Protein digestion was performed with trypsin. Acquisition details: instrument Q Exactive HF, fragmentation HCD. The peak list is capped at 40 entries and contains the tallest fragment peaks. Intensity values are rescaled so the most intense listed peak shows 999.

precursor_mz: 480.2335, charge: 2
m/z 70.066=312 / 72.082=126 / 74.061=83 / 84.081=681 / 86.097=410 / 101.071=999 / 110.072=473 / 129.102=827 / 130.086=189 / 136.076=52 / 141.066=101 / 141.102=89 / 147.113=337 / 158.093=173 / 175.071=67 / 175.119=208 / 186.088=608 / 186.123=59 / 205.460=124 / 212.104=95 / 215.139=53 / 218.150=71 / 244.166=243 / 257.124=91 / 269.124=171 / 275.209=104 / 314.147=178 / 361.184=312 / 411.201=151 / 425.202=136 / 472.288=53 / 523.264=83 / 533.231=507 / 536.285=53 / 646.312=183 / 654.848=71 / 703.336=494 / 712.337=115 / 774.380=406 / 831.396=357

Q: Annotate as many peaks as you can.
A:
* 175.119 = y(1) +R
* 361.184 = y(3) +GE
* 533.231 = y(5) +GD
* 646.312 = y(6) +L
* 703.336 = y(7) +G
* 774.380 = y(8) +A
* 831.396 = y(9) +G
* 186.088 = b(2) +[Carbamidomethyl]-AG
* 257.124 = b(3) +A
* 314.147 = b(4) +G
* 101.071 = a(1)
* 158.093 = a(2)
* 86.097 = L/I immonium

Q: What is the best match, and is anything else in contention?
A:
1. [Carbamidomethyl]-AGAGLGDGER - 0.85

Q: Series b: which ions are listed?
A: b2, b3 and b4.

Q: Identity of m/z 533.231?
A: Peak at m/z 533.231, assigned y(5): the last 5 residues (GDGER), charge 1+.